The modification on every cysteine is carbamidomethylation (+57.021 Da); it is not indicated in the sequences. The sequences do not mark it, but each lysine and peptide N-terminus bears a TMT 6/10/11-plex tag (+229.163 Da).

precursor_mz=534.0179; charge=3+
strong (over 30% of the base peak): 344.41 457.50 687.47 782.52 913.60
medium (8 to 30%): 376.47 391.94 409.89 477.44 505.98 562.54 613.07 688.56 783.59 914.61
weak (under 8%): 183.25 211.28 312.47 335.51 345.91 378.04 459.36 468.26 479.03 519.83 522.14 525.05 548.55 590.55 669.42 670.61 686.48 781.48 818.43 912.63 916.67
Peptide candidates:
* IIVGGIMPITK (confidence 99%)
Elemental formula: C69[13C]8H136N14[15N]2O17S
Mass error: +7.5 ppm
Intensity explained: 91%
Source protein: 4-deoxy-L-threo-5-hexosulose-uronate ketol-isomerase (kduI, Q46938)
Position in protein: 45-55
Organism: Escherichia coli
Observed mass: 1599.032 Da
Marked peaks: y1 at 376.47, y2 at 477.44, y3 at 590.55, y4 at 687.47, y4²⁺ at 344.41, y5 at 818.43, y5²⁺ at 409.89, b6 at 782.52, b6²⁺ at 391.94, b7 at 913.60, b7²⁺ at 457.50, b8²⁺ at 505.98, b9²⁺ at 562.54, b10²⁺ at 613.07, y2-H2O at 459.36, y4 iso1 at 688.56, b6 iso1 at 783.59, b7 iso1 at 914.61

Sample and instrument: The sample was prepared from Escherichia coli. Experimental condition: strain: DH5-alpha; material: cell lysate digest; medium: LB broth. Digestion protease: trypsin. Fragmentation by CID; spectra measured on Orbitrap Fusion. Expect fragment mass errors of up to 0.5 m/z.